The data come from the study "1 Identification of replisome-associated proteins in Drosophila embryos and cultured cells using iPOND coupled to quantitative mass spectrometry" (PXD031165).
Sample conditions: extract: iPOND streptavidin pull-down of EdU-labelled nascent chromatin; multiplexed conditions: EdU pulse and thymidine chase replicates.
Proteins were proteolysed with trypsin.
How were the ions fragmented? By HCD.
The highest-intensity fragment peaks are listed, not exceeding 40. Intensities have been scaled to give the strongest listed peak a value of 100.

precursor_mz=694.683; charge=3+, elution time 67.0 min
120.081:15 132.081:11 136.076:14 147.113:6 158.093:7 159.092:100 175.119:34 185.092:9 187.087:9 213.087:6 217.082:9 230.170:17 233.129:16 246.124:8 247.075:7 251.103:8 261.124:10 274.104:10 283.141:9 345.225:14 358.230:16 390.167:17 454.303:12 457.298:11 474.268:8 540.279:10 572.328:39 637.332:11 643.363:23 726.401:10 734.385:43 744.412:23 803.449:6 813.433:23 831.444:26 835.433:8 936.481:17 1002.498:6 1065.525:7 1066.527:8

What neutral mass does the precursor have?
By the relation M = (m/z − 1.00728) × 3, M is 2081.027 Da.

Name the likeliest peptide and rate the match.
(+229.16)-QVDATSWETTPYEVAR (confidence 0.99)

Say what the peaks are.
136.076 [Y immonium]; 158.093 [y1-NH3]; 159.092 [W immonium]; 175.119 [y1]; 230.170 [tag ion]; 233.129 [int PY-CO]; 261.124 [int PY]; 345.225 [y3]; 358.230 [b1]; 390.167 [int PYE]; 457.298 [b2]; 474.268 [y4]; 572.328 [b3]; 637.332 [y5]; 643.363 [b4]; 726.401 [b5-H2O]; 734.385 [y6]; 744.412 [b5]; 803.449 [a6]; 813.433 [b6-H2O]; 831.444 [b6]; 835.433 [y7]; 936.481 [y8]; 1065.525 [y9]; 1066.527 [y9 M+1]

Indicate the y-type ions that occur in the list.
y1, y3, y4, y5, y6, y7, y8 and y9.

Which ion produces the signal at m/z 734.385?
m/z 734.385 is y6: the last 6 residues (PYEVAR), charge 1+.

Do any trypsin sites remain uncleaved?
Zero.

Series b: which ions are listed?
b1, b2, b3, b4, b5 and b6.